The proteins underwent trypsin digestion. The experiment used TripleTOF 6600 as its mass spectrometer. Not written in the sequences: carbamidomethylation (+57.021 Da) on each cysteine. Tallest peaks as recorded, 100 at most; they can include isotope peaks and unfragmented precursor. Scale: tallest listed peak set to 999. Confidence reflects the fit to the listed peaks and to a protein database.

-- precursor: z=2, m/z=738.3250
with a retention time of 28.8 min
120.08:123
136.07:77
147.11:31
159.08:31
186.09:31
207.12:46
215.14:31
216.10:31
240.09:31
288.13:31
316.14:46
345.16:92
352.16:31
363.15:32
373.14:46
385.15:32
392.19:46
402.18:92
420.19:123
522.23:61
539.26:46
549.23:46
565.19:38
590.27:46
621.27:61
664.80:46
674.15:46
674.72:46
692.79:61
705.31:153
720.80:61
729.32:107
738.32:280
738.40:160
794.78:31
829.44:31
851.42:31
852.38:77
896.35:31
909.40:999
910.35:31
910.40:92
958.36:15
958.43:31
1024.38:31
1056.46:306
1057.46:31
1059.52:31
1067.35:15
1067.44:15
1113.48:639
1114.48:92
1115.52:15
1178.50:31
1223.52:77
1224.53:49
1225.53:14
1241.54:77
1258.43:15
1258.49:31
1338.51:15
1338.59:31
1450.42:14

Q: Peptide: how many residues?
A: 13 amino acid residues.

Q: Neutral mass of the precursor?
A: In daltons, 1474.635, from (m/z − 1.00728) × 2.

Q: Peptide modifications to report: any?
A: No, none to report.

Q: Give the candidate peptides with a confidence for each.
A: FSQGFGFDQEDAK
Match probability: 0.99
Alternatives: none in contention

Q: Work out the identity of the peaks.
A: 120.08 Imm-F, 207.12 a2, 345.16 b3-H2O, 392.19 a4, 402.18 b4-H2O, 420.19 b4, 590.27 y5, 621.27 y11²⁺, 664.80 y12²⁺, 705.31 y6, 729.32 precursor-H2O²⁺, 738.32 precursor²⁺, 852.38 y7, 909.40 y8, 910.40 y8 13C, 1056.46 y9, 1057.46 y9 13C, 1113.48 y10, 1114.48 y10 13C, 1223.52 y11-H2O, 1224.53 y11-H2O 13C, 1225.53 y11-H2O 13C2, 1241.54 y11, 1258.49 b11